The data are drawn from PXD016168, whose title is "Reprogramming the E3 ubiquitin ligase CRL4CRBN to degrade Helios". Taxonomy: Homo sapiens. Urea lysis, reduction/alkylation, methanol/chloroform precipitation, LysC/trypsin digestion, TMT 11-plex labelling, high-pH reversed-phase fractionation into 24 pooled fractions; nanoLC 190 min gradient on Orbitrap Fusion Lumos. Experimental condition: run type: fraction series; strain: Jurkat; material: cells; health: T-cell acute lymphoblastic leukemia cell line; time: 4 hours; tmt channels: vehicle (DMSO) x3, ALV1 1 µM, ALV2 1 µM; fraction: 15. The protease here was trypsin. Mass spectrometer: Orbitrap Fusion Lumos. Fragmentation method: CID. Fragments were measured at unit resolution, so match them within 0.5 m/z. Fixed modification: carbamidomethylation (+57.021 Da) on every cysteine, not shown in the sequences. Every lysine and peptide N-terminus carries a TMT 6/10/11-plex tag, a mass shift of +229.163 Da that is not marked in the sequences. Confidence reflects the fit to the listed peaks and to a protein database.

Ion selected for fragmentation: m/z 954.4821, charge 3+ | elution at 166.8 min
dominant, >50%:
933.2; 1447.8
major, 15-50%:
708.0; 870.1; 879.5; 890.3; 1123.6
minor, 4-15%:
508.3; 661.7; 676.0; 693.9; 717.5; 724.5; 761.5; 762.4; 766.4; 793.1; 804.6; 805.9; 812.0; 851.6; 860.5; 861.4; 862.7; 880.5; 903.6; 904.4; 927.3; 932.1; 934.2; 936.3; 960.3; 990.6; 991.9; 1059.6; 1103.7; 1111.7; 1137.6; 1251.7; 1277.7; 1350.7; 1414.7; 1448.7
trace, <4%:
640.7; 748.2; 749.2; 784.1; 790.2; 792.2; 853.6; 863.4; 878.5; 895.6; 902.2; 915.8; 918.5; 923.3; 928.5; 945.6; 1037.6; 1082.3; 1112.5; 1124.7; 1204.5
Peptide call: GFNMSIPM[Oxidation]PGHPVNFSSVTLEQAR [good]
Modified residues: oxidation on M8; Formula: C123[13C]4H198N33[15N]O37S2; Calculated mass: 2860.4203 Da; Backbone bonds with an ion: 11 of 23; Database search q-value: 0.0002; Protein match: Ubiquitin-like modifier-activating enzyme ATG7 (ATG7, O95352); Location: 432-455; Taxon: Homo sapiens; Neutral mass: 2860.424 Da; Order taken from the database: G1-S5, P7-M8, P9-G10, S17-V18, T19-R24
What each peak is: [(676.0, "y(12)(2+)"), (708.0, "b(11)(2+)"), (717.5, "y(6)"), (724.5, "y(13)(2+)"), (766.4, "b(5)"), (793.1, "y(14)(2+)"), (805.9, "b(13)(2+)"), (870.1, "y(16)(2+)"), (879.5, "b(6)"), (880.5, "b(6) isotope"), (903.6, "y(8)"), (936.3, "b(15)(2+)"), (990.6, "y(9)"), (991.9, "y(18)(2+)"), (1123.6, "b(8) or b(19)(2+)"), (1137.6, "y(10)"), (1251.7, "y(11)"), (1277.7, "b(10)"), (1350.7, "y(12)"), (1414.7, "b(11)"), (1447.8, "y(13)"), (1448.7, "y(13) isotope")]